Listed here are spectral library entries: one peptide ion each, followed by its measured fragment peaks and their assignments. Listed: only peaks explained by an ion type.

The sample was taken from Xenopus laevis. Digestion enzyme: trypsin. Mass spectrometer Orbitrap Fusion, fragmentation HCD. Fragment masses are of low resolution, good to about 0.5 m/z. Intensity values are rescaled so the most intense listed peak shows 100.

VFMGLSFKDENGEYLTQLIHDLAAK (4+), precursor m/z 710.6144
120.3 17% = imm. F
129.2 36% = y1-18
136.0 46% = imm. Y
147.2 25% = y1
218.2 17% = y2
219.2 100% = a2
247.2 42% = b2
402.3 15% = y4
517.3 12% = y5
654.3 40% = y6
655.5 15% = y6 isotope
693.7 25% = y12^2+
767.3 31% = y7
866.0 26% = b15^2+
880.4 19% = y8
1008.6 12% = y9
1029.9 13% = y18^2+
1109.6 34% = y10
1146.6 22% = y20^2+
1222.7 7% = y11
P(correct): 99%